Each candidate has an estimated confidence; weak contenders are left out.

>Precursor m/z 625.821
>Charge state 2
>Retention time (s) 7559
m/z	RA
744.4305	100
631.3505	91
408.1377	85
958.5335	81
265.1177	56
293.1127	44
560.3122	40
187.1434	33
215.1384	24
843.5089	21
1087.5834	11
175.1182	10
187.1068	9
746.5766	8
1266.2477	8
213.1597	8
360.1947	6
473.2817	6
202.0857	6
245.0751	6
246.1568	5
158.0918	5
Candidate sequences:
1. YEDVLASINAR, 80%
2. YEDVIASINAR, 20%
I/L variants: identical fragment masses.
Assignments (first sequence):
158.0918  y1-NH3
175.1182  y1
213.1597  int(VL)
245.0751  int(ED)
246.1568  y2
265.1177  a2
293.1127  b2
360.1947  y3
408.1377  b3
473.2817  y4
560.3122  y5
631.3505  y6
744.4305  y7
843.5089  y8
958.5335  y9
1087.5834  y10

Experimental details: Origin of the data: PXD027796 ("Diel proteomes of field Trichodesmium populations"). Field populations of the nitrogen-fixing cyanobacterium Trichodesmium were sampled over a diel cycle in the subtropical Atlantic to follow day-night oscillations of the proteome. Colonies were collected in biological triplicate at several time points, and the study asks how photosynthesis and nitrogen fixation can occur together during the day. Protease: trypsin. Spectra were acquired on Q Exactive HF.